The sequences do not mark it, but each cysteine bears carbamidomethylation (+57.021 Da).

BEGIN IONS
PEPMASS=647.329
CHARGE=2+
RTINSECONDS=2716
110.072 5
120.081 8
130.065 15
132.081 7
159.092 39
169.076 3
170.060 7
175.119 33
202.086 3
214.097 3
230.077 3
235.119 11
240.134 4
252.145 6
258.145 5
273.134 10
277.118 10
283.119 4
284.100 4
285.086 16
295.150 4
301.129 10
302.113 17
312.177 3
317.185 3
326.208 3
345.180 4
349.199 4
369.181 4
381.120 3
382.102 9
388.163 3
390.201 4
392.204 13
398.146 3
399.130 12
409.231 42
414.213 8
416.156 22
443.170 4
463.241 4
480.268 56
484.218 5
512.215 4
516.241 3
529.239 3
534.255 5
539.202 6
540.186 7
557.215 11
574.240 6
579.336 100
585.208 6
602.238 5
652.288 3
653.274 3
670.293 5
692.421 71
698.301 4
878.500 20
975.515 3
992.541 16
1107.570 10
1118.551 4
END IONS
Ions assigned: y5 at 579.336, y6 at 692.421, y4 at 480.268, y3 at 409.231, W immonium at 159.092, y1 at 175.119, b3 at 416.156, y7 at 878.500, b2 at 302.113, y8 at 992.541, y3-NH3 at 392.204, b3-NH3 at 399.130, int PH at 235.119, int NW-CO at 273.134, int NW at 301.129, y9 at 1107.570, int NWI at 414.213, b4-NH3 at 585.208, a4 at 574.240, b4 at 602.238, H immonium at 110.072, b2-H2O at 284.100, y2-NH3 at 295.150, y4-NH3 at 463.241, b3-H2O at 398.146, y2 at 312.177, int DNWI at 529.239, y8-NH3 at 975.515, a3 at 388.163, int DN at 230.077
Shortlist: {"WDNWIVAPHR": "firm"}
Molecular formula: C61H84N18O14
Monoisotopic mass: 1292.6414 Da
Bond coverage: 9 of 9
Stretches of unproven order: none

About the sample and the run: Species: Homo sapiens. Digest: trypsin. The technique used to fragment the peptides was HCD.